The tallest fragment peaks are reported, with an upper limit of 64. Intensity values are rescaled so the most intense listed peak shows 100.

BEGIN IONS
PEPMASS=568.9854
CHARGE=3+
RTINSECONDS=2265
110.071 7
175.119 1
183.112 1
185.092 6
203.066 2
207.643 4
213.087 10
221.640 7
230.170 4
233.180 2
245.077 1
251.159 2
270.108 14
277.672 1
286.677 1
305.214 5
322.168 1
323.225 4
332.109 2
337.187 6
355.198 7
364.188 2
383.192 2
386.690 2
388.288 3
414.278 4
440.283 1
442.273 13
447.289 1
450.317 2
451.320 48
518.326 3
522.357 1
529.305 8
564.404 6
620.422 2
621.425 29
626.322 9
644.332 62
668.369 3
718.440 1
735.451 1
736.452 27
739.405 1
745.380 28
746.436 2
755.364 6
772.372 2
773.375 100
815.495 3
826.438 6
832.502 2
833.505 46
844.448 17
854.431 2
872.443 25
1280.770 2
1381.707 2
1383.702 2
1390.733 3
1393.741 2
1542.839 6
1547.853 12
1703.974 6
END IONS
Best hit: [TMTpro]-HSDEVPDGIK[TMTpro]
Certainty: 0.99
Monoisotopic mass: 1703.9339 Da
Intensity explained: 82%
Cleavages seen: 9 of 9
Protein: ERO1-like protein alpha (Ero1a, Q8R4A1)
Location: 105-114
Termini: one end was not made by the enzyme
Peak assignments: b4 773.375, b3 644.332, y1 451.320, y5 833.505, y3 621.425, a4 745.380, y4 736.452, b5 872.443, a5 844.448, int. PDG 270.108, b1 442.273, int. PD 213.087, b3-H2O 626.322, b2 529.305, imm H 110.071, b1^2 221.640, b4-H2O 755.364, int. PD-CO 185.092, y2 564.404, intact tag 305.214, a1 414.278, y5-H2O 815.495, b5-H2O 854.431, int. SD 203.066, int. PDGI 383.192, int. SDE 332.109, y4-H2O 718.440, int. DE 245.077

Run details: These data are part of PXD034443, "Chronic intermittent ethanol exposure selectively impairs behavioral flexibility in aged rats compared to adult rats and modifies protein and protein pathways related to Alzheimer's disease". Species of origin: Rattus norvegicus. Conditions of this sample: material: hippocampus; time: young adult (8 weeks old at start); tmt mix: ethanol gavage and water gavage rats; fraction: 15. The proteins underwent trypsin digestion. Instrument used: Q Exactive HF.